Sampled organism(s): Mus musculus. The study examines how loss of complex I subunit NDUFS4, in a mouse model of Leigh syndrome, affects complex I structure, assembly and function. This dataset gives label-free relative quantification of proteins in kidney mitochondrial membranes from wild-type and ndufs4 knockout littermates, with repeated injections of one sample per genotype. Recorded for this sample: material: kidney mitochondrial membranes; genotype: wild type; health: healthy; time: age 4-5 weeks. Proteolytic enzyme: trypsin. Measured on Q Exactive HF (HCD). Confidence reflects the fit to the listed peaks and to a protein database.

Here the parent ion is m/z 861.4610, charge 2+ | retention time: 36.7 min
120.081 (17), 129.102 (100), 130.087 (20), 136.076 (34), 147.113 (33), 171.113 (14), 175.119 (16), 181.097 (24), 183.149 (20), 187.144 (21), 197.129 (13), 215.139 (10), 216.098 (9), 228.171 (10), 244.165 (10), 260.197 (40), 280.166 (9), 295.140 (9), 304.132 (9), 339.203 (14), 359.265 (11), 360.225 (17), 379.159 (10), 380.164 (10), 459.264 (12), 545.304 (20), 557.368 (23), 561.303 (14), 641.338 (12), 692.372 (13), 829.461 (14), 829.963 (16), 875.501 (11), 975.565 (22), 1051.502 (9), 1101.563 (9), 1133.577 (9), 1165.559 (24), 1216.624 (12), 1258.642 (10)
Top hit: KVTLM(ox)EEGFNPTVIK (near certain)
Chemical formula: C77H128N18O24S | Precursor error: +0.3 ppm | Matched intensity: 50%
Peak labels: 120.08 F immonium, 129.10 y1-H2O, 130.09 y1-NH3, 147.11 y1, 228.17 b2, 260.20 y2, 359.27 y3, 557.37 y5, 829.46 precursor-CH4SO++, 829.96 precursor-CH4SO++ iso1, 875.50 y8, 1051.50 b9, 1101.56 b10-CH4SO, 1133.58 y10, 1165.56 b10, 1216.62 y11-CH4SO